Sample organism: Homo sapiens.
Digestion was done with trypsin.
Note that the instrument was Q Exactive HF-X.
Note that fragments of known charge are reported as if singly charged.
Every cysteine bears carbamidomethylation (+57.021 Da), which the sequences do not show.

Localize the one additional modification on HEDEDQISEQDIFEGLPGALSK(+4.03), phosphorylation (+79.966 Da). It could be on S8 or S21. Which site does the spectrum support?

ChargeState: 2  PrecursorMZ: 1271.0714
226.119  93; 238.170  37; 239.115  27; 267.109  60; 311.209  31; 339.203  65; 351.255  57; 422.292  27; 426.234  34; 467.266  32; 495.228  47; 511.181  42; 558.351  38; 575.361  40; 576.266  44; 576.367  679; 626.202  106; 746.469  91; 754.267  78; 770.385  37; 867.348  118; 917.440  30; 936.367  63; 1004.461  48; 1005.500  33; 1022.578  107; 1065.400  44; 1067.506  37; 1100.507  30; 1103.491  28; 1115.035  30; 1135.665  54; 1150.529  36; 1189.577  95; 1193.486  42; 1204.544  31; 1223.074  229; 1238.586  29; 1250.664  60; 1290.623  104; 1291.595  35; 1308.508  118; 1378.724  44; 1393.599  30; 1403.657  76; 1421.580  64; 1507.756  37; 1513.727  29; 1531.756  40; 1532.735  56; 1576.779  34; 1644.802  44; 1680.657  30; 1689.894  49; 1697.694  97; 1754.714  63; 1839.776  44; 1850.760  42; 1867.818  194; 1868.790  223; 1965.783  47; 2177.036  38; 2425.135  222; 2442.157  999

The peptide is HEDEDQIS(+79.97)EQDIFEGLPGALSK(+4.03); the site is S8. With the modification on S8 there is a fit to y6 at 576.367, y8 at 746.469 and y10 at 1022.578; with it on S21 there is not.

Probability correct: 99%
Fragment ions: 226.12 (internal PGA); 238.17 (y2); 239.12 (a2); 267.11 (b2); 339.20 (internal LPGA); 351.26 (y3); 422.29 (y4); 426.23 (internal PGALS); 511.18 (b4); 558.35 (y6-H2O); 576.37 (y6); 626.20 (b5); 746.47 (y8); 754.27 (b6); 867.35 (b7); 936.37 (b8-H3PO4); 1022.58 (y10); 1065.40 (b9-H3PO4); 1103.49 (b20-H3PO4++); 1135.67 (y11); 1193.49 (b10-H3PO4); 1308.51 (b11-H3PO4); 1421.58 (b12-H3PO4); 1689.89 (y16-H3PO4); 1697.69 (b14-H3PO4); 1754.71 (b15-H3PO4); 1867.82 (b16-H3PO4); 1965.78 (b16); 2177.04 (y20-H3PO4)